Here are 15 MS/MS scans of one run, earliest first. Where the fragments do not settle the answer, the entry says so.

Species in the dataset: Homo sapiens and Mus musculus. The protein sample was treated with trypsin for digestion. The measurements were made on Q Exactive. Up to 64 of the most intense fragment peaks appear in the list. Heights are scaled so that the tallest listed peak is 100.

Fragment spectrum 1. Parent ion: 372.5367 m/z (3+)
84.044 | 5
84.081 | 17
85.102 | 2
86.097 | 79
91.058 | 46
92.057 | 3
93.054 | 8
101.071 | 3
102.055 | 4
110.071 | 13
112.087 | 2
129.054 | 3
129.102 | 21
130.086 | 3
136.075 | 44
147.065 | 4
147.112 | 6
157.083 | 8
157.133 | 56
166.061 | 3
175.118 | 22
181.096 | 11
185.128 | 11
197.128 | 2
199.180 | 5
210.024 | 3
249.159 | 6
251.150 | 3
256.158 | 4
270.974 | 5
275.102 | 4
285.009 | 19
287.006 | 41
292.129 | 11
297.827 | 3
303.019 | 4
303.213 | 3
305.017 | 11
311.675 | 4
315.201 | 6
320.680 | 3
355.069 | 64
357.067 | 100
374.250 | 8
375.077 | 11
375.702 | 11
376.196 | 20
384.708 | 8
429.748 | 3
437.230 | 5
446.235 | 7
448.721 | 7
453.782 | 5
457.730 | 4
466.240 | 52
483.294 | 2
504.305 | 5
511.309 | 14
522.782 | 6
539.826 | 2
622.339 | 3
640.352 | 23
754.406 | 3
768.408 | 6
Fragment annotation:
- 84.04: E-H2O immonium
- 84.08: K-NH3 immonium
- 86.10: L/I immonium
- 101.07: Q immonium
- 102.06: E immonium
- 110.07: H immonium
- 112.09: R-NH3 immonium
- 136.08: Y immonium
- 157.13: a(2)
- 175.12: y(1)
- 185.13: b(2)
- 256.16: y(4)(2+)
- 292.13: internal-YQ
- 303.21: y(2)
- 311.68: y(5)-H2O(2+)
- 320.68: y(5)(2+)
- 374.25: y(3)
- 375.70: y(6)-H2O(2+)
- 376.20: y(6)-NH3(2+)
- 384.71: y(6)(2+)
- 457.73: y(7)-NH3(2+)
- 466.24: y(7)(2+)
- 511.31: y(4)
- 522.78: y(8)(2+)
- 622.34: y(5)-H2O
- 640.35: y(5)
- 768.41: y(6)
Potential peptides: {"ALYQEHAKR": "99%"}
Chemical formula: C49H78N16O14 | Calculated mass: 1114.5883 Da | Explained intensity: 50% | Bond coverage: 8 of 8

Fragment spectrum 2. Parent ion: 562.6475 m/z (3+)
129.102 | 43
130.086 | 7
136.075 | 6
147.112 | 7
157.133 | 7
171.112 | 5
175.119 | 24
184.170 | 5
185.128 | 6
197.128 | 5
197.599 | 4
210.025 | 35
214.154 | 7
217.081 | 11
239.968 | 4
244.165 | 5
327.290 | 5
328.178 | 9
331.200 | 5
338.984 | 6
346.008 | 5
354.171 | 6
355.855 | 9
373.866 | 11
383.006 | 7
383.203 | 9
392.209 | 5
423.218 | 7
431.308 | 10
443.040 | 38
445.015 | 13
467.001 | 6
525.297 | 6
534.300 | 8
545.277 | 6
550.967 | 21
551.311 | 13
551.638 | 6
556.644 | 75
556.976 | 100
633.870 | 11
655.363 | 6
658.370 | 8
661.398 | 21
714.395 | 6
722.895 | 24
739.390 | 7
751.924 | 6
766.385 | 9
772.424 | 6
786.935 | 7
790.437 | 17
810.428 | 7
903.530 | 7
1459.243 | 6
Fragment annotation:
- 175.12: y(1)
- 214.15: a(2)
- 328.18: b(5)(2+)
- 331.20: y(5)(2+)
- 354.17: b(3)-NH3
- 383.20: b(6)-H2O(2+)
- 392.21: b(6)(2+)
- 431.31: y(3)
- 556.64: prec-H2O(3+)
- 556.98: prec-NH3(3+)
- 655.36: b(5)
- 658.37: y(10)(2+)
- 661.40: y(5)
- 714.40: y(11)-NH3(2+)
- 722.90: y(11)(2+)
- 766.39: b(6)-NH3
- 772.42: y(6)-H2O
- 790.44: y(6)
- 903.53: y(7)
Potential peptides: {"QLERQQLETEKKR": "99%"}
Chemical formula: C70H124N24O24 | Calculated mass: 1684.9220 Da | Explained intensity: 50% | Bond coverage: 8 of 12

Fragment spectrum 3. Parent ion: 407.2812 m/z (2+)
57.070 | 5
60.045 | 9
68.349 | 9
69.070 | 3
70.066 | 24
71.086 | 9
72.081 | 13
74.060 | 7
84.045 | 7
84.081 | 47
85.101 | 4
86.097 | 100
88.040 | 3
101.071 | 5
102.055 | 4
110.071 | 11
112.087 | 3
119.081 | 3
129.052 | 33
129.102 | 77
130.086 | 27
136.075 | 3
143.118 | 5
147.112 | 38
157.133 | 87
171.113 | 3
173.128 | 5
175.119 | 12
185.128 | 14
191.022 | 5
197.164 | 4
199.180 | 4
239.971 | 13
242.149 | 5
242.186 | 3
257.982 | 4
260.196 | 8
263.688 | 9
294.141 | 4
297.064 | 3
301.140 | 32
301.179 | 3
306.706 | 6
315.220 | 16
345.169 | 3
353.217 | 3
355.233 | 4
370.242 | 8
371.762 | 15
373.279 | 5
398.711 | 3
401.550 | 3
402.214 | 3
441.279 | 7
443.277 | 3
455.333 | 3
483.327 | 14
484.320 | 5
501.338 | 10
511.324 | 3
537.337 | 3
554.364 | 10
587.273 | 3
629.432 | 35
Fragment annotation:
- 84.05: Q-NH3 immonium
- 84.08: K-NH3 immonium
- 86.10: L/I immonium
- 101.07: Q immonium
- 129.10: y(1)-H2O
- 130.09: y(1)-NH3
- 147.11: y(1)
- 157.13: a(2)
- 185.13: b(2)
- 242.15: internal-QI
- 242.19: y(2)-H2O
- 260.20: y(2)
- 306.71: y(5)-NH3(2+)
- 315.22: y(5)(2+)
- 355.23: internal-QII
- 370.24: internal-IKQ
- 371.76: y(6)(2+)
- 373.28: y(3)
- 441.28: b(4)
- 483.33: y(4)-H2O
- 501.34: y(4)
- 537.34: b(5)-NH3
- 554.36: b(5)
- 629.43: y(5)
Potential peptides: {"AIKQIIK": "98%"}
Chemical formula: C38H72N10O9 | Calculated mass: 812.5484 Da | Explained intensity: 66% | Bond coverage: 6 of 6

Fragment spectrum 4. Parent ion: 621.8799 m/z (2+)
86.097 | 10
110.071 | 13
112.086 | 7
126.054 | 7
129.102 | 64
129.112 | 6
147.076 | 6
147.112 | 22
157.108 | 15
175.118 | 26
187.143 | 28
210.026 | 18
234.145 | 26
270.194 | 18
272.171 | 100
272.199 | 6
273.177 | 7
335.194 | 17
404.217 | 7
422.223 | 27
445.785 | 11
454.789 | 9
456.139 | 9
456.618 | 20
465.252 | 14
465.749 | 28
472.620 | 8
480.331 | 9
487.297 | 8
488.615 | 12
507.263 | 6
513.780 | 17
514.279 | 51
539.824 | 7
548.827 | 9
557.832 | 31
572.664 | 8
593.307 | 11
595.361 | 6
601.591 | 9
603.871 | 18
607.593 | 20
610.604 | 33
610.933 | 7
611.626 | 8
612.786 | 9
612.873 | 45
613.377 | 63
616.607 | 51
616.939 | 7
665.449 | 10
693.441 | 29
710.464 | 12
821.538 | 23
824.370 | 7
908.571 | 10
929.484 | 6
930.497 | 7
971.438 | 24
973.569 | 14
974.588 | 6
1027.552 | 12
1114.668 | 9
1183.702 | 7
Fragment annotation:
- 86.10: L/I immonium
- 112.09: R-NH3 immonium
- 129.10: y(1)-H2O
- 129.11: a(1)
- 147.11: y(1)
- 234.15: y(2)
- 270.19: b(2)
- 335.19: y(3)
- 404.22: y(4)-H2O
- 422.22: y(4)
- 445.79: b(9)-H2O(2+)
- 454.79: b(9)(2+)
- 480.33: b(4)
- 487.30: y(10)(2+)
- 539.82: b(11)-H2O(2+)
- 548.83: b(11)(2+)
- 612.87: prec-H2O(2+)
- 613.38: prec-NH3(2+)
- 665.45: a(7)
- 693.44: b(7)
- 821.54: b(8)
- 908.57: b(9)
- 973.57: y(10)
Potential peptides: {"RIPIGGVKSTSK": "99%"}
Chemical formula: C54H99N17O16 | Calculated mass: 1241.7456 Da | Explained intensity: 39% | Bond coverage: 7 of 11

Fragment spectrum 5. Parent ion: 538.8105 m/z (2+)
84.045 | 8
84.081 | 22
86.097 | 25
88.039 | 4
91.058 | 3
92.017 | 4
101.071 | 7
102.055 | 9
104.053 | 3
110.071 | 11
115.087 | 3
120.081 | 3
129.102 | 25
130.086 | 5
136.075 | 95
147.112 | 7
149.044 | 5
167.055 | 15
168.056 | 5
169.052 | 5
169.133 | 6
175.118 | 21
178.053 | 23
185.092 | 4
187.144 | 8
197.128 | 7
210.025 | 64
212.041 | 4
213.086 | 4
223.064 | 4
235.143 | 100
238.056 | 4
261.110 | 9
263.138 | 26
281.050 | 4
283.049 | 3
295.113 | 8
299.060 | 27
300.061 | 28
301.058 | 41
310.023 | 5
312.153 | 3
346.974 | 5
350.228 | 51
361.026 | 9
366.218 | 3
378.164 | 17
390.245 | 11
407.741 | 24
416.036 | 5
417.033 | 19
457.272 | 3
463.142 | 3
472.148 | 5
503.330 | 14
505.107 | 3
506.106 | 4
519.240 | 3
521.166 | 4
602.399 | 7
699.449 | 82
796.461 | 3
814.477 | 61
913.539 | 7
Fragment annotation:
- 84.08: K-NH3 immonium
- 86.10: L/I immonium
- 88.04: D immonium
- 136.08: Y immonium
- 169.13: internal-PV-CO
- 175.12: y(1)
- 185.09: internal-DP-CO
- 197.13: internal-PV
- 213.09: internal-DP
- 235.14: a(2)
- 263.14: b(2)
- 312.15: internal-VDP
- 350.23: y(6)(2+)
- 378.16: b(3)
- 390.25: y(3)
- 407.74: y(7)(2+)
- 457.27: y(8)(2+)
- 503.33: y(4)
- 602.40: y(5)
- 699.45: y(6)
- 796.46: y(7)-H2O
- 814.48: y(7)
- 913.54: y(8)
Potential peptides: {"YVDPVISKR": "99%"}
Chemical formula: C49H81N13O14 | Calculated mass: 1075.6026 Da | Explained intensity: 59% | Bond coverage: 7 of 8

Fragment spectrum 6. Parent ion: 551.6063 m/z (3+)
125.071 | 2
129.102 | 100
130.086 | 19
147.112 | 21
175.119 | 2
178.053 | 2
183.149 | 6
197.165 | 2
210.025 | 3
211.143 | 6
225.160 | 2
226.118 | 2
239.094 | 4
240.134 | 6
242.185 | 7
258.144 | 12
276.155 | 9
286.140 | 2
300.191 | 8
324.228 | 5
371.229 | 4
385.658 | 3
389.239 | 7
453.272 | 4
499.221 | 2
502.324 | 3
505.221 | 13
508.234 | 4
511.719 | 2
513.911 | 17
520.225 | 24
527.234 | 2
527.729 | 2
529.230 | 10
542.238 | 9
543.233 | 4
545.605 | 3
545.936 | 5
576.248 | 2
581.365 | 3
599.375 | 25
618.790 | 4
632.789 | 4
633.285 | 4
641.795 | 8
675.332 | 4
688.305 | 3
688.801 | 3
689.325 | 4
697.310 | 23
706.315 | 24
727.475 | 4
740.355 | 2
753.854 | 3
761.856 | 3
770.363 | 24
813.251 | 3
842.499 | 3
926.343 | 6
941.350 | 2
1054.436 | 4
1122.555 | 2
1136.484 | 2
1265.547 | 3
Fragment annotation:
- 129.10: y(1)-H2O
- 130.09: y(1)-NH3
- 147.11: y(1)
- 242.19: y(2)-H2O
- 371.23: y(3)-H2O
- 389.24: y(3)
- 502.32: y(4)
- 545.61: prec-H2O(3+)
- 545.94: prec-NH3(3+)
Potential peptides: {"QVDIM[+15.9949]QM[+15.9949]C[+57.0215]IIELK": "80%", "something else": "20%"}

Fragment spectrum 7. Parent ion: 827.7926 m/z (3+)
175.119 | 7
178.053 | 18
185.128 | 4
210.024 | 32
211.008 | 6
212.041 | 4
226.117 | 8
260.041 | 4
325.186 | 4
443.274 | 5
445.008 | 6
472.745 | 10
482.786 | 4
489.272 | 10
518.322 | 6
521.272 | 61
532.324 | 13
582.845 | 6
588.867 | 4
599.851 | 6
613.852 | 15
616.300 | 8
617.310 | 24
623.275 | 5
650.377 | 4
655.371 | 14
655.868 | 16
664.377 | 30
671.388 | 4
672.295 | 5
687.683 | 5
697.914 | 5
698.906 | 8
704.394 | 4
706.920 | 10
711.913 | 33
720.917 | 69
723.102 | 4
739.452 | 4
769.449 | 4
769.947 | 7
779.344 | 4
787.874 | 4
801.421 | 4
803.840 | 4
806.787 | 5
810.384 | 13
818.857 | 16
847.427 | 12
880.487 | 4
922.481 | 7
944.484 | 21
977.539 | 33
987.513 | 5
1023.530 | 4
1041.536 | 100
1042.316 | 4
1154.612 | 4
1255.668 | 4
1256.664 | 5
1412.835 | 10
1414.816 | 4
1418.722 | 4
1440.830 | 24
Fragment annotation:
- 226.12: internal-PQ
- 325.19: internal-PQV
- 443.27: b(4)
- 472.75: y(8)(2+)
- 482.79: b(9)(2+)
- 489.27: y(9)-CH4SO(2+)
- 521.27: y(9)(2+)
- 532.32: b(10)(2+)
- 613.85: b(11)(2+)
- 655.37: b(12)-H2O(2+)
- 655.87: b(12)-NH3(2+)
- 664.38: b(12)(2+)
- 711.91: b(13)-H2O(2+)
- 720.92: b(13)(2+)
- 739.45: b(7)
- 769.45: b(14)(2+)
- 769.95: b(14)(2+)+i
- 847.43: y(7)
- 880.49: y(8)-CH4SO
- 944.48: y(8)
- 977.54: y(9)-CH4SO
- 1023.53: y(9)-H2O
- 1041.54: y(9)
- 1154.61: y(10)
- 1255.67: y(11)
- 1256.66: y(11)+i
- 1412.84: a(13)
- 1418.72: y(12)
- 1440.83: b(13)
Potential peptides: {"TKGRPKAPQVYTIPPPKEQM[+15.9949]AK": "90%"}
Chemical formula: C111H185N31O31S | Calculated mass: 2480.3573 Da | Explained intensity: 67% | Bond coverage: 9 of 21

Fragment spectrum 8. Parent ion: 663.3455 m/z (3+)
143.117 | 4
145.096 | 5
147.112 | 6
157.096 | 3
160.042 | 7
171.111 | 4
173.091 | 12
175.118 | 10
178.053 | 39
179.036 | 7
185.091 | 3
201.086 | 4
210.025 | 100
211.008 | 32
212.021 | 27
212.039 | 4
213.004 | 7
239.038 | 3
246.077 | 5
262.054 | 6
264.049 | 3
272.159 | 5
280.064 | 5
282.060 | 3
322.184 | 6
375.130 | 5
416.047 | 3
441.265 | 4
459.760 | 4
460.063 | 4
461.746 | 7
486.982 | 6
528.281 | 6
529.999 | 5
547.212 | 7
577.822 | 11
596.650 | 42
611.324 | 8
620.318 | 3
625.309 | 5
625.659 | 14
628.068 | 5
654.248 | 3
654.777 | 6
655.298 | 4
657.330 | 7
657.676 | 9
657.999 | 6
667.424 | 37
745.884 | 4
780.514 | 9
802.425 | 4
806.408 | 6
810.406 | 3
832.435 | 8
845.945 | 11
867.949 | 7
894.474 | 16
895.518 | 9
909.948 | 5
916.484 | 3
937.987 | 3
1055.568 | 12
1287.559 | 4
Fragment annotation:
- 173.09: a(2)
- 175.12: y(1)
- 201.09: b(2)
- 322.18: y(2)
- 596.65: y(16)(3+)
- 625.66: y(17)(3+)
- 657.33: prec-H2O(3+)
- 657.68: prec-NH3(3+)
- 745.88: y(13)(2+)
- 802.43: y(14)(2+)
- 845.95: y(15)(2+)
- 894.47: y(16)(2+)
- 937.99: y(17)(2+)
Potential peptides: {"[+42.0106]-ASPSLERPEKGAGKSEFR": "90%"}
Chemical formula: C85H138N26O29 | Calculated mass: 1987.0123 Da | Explained intensity: 23% | Bond coverage: 7 of 17

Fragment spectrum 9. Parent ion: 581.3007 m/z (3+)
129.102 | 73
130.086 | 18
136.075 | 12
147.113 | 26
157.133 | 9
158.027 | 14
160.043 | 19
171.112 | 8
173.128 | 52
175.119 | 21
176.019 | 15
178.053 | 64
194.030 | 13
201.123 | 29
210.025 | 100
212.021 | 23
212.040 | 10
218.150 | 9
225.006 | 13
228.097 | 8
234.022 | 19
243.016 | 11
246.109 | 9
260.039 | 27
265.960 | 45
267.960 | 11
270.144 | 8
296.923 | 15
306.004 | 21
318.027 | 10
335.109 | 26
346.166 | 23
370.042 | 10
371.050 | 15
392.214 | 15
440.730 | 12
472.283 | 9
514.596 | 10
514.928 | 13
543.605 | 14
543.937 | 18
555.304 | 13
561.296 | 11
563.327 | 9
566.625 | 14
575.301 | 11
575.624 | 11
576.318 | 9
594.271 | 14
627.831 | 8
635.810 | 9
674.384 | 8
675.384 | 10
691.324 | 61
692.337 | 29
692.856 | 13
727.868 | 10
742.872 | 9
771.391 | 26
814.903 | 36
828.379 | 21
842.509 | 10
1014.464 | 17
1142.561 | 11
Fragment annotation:
- 129.10: y(1)-H2O
- 130.09: y(1)-NH3
- 147.11: y(1)
- 173.13: a(2)
- 201.12: b(2)
- 218.15: y(2)
- 228.10: internal-SSA-H2O
- 246.11: internal-SSA
- 270.14: b(3)-H2O
- 346.17: y(7)(2+)
- 392.21: y(4)
- 514.60: y(14)(3+)
- 514.93: y(14)(3+)+i
- 543.61: y(15)(3+)
- 543.94: y(15)(3+)+i
- 575.30: prec-H2O(3+)
- 575.62: prec-NH3(3+)
- 594.27: y(6)
- 635.81: y(11)(2+)
- 691.32: y(7)
- 727.87: y(13)(2+)
- 771.39: y(14)(2+)
- 814.90: y(15)(2+)
- 828.38: y(8)
- 1014.46: y(9)
- 1142.56: y(10)
Potential peptides: {"LSSALQKWHPSDSSAK": "99%"}
Chemical formula: C76H120N22O25 | Calculated mass: 1740.8795 Da | Explained intensity: 44% | Bond coverage: 12 of 15

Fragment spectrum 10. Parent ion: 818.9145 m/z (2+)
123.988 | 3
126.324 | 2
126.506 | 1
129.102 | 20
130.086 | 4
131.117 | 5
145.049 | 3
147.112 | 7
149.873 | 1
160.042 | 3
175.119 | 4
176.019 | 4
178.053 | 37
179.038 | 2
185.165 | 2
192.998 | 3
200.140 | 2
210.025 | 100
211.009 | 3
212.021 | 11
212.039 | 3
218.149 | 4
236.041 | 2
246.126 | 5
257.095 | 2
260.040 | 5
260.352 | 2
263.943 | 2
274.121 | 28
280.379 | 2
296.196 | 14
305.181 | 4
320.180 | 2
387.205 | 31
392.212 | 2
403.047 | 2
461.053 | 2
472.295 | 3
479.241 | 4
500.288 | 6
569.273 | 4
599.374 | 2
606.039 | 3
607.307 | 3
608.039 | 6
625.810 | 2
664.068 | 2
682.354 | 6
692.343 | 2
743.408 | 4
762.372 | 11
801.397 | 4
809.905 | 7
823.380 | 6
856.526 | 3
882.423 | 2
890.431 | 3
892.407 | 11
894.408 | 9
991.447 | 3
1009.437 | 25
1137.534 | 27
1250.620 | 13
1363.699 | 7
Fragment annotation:
- 129.10: y(1)-H2O
- 130.09: y(1)-NH3
- 147.11: y(1)
- 200.14: y(2)-H2O
- 218.15: y(2)
- 246.13: a(2)
- 274.12: b(2)
- 305.18: y(3)
- 387.21: b(3)
- 392.21: y(4)
- 472.30: a(4)
- 479.24: y(5)
- 500.29: b(4)
- 569.27: y(11)(2+)
- 607.31: y(6)
- 625.81: y(12)(2+)
- 682.35: y(13)(2+)
- 743.41: b(6)
- 762.37: y(14)(2+)
- 809.91: prec-H2O(2+)
- 823.38: y(8)
- 894.41: y(9)
- 1009.44: y(10)
- 1137.53: y(11)
- 1250.62: y(12)
- 1363.70: y(13)
Potential peptides: {"LC[+57.0215]LIKDASEQSSSAK": "99%"}
Chemical formula: C67H117N19O26S | Calculated mass: 1635.8138 Da | Explained intensity: 49% | Bond coverage: 13 of 14

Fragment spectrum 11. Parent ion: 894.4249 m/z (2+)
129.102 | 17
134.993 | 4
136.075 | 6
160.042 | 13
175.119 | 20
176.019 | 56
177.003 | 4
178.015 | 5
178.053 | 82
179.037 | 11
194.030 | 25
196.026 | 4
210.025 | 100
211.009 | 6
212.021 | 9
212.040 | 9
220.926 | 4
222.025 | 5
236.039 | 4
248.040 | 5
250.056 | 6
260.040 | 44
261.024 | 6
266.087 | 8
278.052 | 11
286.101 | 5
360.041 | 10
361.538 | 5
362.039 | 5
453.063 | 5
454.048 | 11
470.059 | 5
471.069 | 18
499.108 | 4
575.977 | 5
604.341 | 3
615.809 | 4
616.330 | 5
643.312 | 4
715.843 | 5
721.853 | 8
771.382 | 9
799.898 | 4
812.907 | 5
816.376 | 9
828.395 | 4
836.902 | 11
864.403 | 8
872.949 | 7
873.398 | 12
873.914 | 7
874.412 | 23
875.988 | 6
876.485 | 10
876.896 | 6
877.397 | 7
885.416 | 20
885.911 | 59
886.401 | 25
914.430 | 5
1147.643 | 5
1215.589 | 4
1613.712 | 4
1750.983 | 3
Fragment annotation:
- 136.08: Y immonium
- 175.12: y(1)
- 643.31: b(5)
- 715.84: y(10)(2+)
- 828.40: y(12)-NH3(2+)
- 836.90: y(12)(2+)
- 874.41: y(6)
- 885.42: prec-H2O(2+)
- 885.91: prec-NH3(2+)
- 914.43: b(7)
- 1613.71: b(12)
Potential peptides: {"DLERERDYPFYER": "90%"}
Chemical formula: C79H114N22O26 | Calculated mass: 1786.8275 Da | Explained intensity: 20% | Bond coverage: 5 of 12

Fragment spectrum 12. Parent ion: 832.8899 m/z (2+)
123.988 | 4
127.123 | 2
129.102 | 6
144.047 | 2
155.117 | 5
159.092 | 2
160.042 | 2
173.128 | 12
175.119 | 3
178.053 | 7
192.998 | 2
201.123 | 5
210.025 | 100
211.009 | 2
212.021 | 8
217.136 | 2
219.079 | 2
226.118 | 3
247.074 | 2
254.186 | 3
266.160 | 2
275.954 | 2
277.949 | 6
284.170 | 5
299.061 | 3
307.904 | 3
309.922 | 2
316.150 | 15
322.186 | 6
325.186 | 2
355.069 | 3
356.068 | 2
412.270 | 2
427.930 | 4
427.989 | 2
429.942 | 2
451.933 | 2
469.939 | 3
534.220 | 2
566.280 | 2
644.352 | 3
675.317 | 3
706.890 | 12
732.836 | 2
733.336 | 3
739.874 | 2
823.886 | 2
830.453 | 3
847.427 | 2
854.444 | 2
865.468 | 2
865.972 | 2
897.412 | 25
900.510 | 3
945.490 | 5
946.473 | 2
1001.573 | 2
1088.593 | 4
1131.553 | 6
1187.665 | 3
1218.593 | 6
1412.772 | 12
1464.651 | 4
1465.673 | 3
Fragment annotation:
- 129.10: y(1)-H2O
- 159.09: W immonium
- 173.13: a(2)
- 201.12: b(2)
- 266.16: y(2)-H2O
- 284.17: y(2)
- 316.15: b(3)
- 412.27: y(3)
- 534.22: b(5)
- 566.28: y(9)(2+)
- 644.35: y(5)
- 675.32: y(11)(2+)
- 732.84: y(12)(2+)
- 733.34: y(12)(2+)+i
- 823.89: prec-H2O(2+)
- 830.45: y(7)
- 945.49: y(8)
- 1131.55: y(9)
- 1218.59: y(10)
- 1464.65: y(12)
Potential peptides: {"SIDMSWDSVTMKHK": "99%"}
Chemical formula: C71H113N19O23S2 | Calculated mass: 1663.7698 Da | Explained intensity: 25% | Bond coverage: 9 of 13

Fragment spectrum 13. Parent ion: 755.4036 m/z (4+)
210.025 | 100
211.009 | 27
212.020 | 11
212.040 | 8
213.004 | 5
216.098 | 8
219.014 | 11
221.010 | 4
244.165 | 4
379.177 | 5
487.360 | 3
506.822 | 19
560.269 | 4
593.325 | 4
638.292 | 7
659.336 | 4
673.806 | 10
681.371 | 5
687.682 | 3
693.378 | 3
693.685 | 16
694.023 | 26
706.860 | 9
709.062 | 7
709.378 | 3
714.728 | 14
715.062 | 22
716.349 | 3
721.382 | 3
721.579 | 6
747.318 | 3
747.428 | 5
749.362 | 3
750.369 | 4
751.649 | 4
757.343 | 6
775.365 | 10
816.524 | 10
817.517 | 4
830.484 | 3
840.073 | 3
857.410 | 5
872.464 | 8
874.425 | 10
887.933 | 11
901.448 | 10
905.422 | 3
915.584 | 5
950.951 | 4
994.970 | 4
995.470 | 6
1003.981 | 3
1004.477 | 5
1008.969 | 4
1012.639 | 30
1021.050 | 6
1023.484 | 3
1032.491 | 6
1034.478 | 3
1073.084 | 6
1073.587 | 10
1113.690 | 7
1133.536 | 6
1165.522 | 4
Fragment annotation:
- 216.10: b(2)
- 379.18: b(7)-H2O(2+)
- 487.36: y(4)
- 506.82: y(9)(2+)
- 560.27: b(5)
- 757.34: b(7)-H2O
- 775.37: b(7)
- 816.52: y(7)
- 857.41: b(8)-NH3
- 874.43: b(8)
- 887.93: b(16)(2+)
- 915.58: y(8)
- 994.97: b(18)-H2O(2+)
- 995.47: b(18)-NH3(2+)
- 1003.98: b(18)(2+)
- 1004.48: b(18)(2+)+i
- 1012.64: y(9)
- 1073.08: y(19)(2+)
- 1073.59: y(19)(2+)+i
- 1113.69: y(10)
Potential peptides: {"SQKTDNTVPFKTPSNEMTPVTIDLVKK": "90%"}
Chemical formula: C132H220N34O44S | Calculated mass: 3017.5743 Da | Explained intensity: 29% | Bond coverage: 10 of 26

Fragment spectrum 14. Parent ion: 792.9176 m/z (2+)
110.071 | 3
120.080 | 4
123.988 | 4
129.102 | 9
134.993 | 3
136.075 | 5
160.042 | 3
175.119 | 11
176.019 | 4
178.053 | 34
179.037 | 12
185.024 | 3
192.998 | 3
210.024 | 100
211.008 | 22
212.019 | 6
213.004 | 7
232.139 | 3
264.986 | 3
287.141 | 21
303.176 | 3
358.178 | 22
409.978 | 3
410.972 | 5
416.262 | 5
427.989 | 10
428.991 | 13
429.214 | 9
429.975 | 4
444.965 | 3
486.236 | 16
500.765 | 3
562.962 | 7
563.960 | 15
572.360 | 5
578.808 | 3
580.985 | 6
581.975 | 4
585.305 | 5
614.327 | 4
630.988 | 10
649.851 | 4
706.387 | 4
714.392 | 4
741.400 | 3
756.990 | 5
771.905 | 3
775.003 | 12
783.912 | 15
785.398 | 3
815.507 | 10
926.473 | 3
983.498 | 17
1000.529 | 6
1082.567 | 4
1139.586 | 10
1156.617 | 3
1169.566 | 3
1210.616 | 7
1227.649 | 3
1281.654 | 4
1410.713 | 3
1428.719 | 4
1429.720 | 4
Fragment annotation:
- 175.12: y(1)
- 232.14: y(2)
- 287.14: b(2)
- 303.18: y(3)
- 358.18: b(3)
- 416.26: y(4)
- 429.21: b(4)
- 486.24: b(5)
- 500.77: y(10)(2+)
- 572.36: y(5)
- 578.81: y(12)(2+)
- 585.31: b(6)
- 614.33: y(13)(2+)
- 649.85: y(14)(2+)
- 706.39: y(15)(2+)
- 741.40: y(7)-NH3
- 783.91: prec-H2O(2+)
- 926.47: y(9)-NH3
- 983.50: y(10)-NH3
- 1000.53: y(10)
- 1082.57: y(11)-NH3
- 1139.59: y(12)-NH3
- 1156.62: y(12)
- 1169.57: b(12)
- 1210.62: y(13)-NH3
- 1227.65: y(13)
- 1281.65: y(14)-NH3
- 1410.71: b(15)
Potential peptides: {"[+42.0106]-MLAAGVGGQGERLAGR": "99%"}
Chemical formula: C65H113N23O21S | Calculated mass: 1583.8202 Da | Explained intensity: 37% | Bond coverage: 11 of 15

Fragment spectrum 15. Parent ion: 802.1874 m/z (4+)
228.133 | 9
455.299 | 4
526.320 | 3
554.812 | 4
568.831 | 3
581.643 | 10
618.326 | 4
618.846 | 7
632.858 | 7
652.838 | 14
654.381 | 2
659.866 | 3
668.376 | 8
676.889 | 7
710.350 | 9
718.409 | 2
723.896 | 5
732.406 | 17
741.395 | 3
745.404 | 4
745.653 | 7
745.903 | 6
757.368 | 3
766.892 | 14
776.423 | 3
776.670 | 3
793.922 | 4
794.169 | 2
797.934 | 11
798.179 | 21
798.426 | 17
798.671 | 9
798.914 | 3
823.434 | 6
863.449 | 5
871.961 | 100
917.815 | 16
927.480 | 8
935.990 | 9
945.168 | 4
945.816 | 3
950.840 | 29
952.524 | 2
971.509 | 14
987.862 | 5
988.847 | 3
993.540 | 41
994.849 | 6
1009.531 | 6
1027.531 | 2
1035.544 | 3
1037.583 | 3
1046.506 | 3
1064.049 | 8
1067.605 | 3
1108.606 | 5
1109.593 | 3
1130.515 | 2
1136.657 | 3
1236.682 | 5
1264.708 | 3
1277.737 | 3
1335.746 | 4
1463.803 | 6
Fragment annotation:
- 228.13: b(2)
- 455.30: b(4)
- 568.83: b(11)(2+)
- 581.64: y(15)(3+)
- 632.86: b(12)(2+)
- 652.84: y(11)(2+)
- 659.87: b(13)-NH3(2+)
- 668.38: b(13)(2+)
- 710.35: y(12)(2+)
- 723.90: b(14)-NH3(2+)
- 732.41: b(14)(2+)
- 745.40: y(27)(4+)
- 745.65: y(27)(4+)+i
- 745.90: y(27)(4+)+2i
- 766.89: y(13)(2+)
- 797.93: prec-NH3(4+)
- 798.18: prec-NH3(4+)+i
- 798.43: prec-NH3(4+)+2i
- 798.67: prec-NH3(4+)+3i
- 823.43: y(14)(2+)
- 863.45: y(7)
- 871.96: y(15)(2+)
- 917.82: y(25)(3+)
- 927.48: y(16)-NH3(2+)
- 935.99: y(16)(2+)
- 950.84: y(26)(3+)
- 971.51: y(17)(2+)
- 993.54: y(27)(3+)
- 1035.54: y(18)(2+)
- 1046.51: y(9)-NH3
- 1064.05: y(19)(2+)
- 1136.66: b(11)
- 1264.71: b(12)
- 1335.75: b(13)
- 1463.80: b(14)
Potential peptides: {"NIKVGRPSNIGQAQPIIDQLAEEARAFNR": "99%"}
Chemical formula: C138H229N45O43 | Calculated mass: 3204.7116 Da | Explained intensity: 81% | Bond coverage: 13 of 28